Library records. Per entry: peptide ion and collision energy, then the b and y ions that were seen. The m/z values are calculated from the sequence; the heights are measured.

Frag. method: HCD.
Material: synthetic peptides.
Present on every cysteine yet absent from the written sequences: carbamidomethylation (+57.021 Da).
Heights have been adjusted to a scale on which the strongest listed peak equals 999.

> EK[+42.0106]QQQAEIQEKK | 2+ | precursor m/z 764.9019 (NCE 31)
(147.113, 220) <y1>
(275.208, 450) <y2>
(300.155, 619) <b2>
(404.250, 300) <y3>
(428.214, 180) <b3>
(532.309, 370) <y4>
(615.328, 70) <y10(2+)>
(645.393, 470) <y5>
(700.381, 240) <y11(2+)>
(774.436, 420) <y6>
(845.473, 999) <y7>
(884.411, 110) <b7>
(973.531, 599) <y8>
(1101.590, 639) <y9>
(1229.648, 549) <y10>

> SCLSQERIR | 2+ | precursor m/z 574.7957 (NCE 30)
(175.119, 809) <y1>
(248.070, 999) <b2>
(288.203, 420) <y2>
(351.206, 30) <y5(2+)>
(361.154, 230) <b3>
(394.722, 100) <y6(2+)>
(444.304, 330) <y3>
(448.186, 50) <b4>
(451.264, 200) <y7(2+)>
(531.280, 140) <y8(2+)>
(573.347, 30) <y4>
(701.405, 40) <y5>
(705.287, 50) <b6>
(788.437, 180) <y6>
(861.388, 230) <b7>
(901.521, 110) <y7>
(974.472, 290) <b8>

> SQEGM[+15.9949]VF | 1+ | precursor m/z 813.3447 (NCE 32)
(166.086, 50) <y1>
(216.098, 999) <b2>
(265.155, 410) <y2>
(345.140, 360) <b3>
(402.162, 619) <b4>
(412.190, 240) <y3>
(469.212, 40) <y4>
(549.197, 699) <b5>
(598.254, 50) <y5>
(648.266, 120) <b6>

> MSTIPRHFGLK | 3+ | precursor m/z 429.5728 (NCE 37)
(147.113, 509) <y1>
(219.080, 70) <b2>
(260.197, 120) <y2>
(317.218, 180) <y3>
(427.753, 420) <y7(2+)>
(464.287, 150) <y4>
(484.295, 70) <y8(2+)>
(534.819, 40) <y9(2+)>
(578.335, 90) <y10(2+)>
(601.346, 140) <y5>
(686.365, 10) <b6>
(757.447, 60) <y6>
(854.500, 999) <y7>
(967.584, 70) <y8>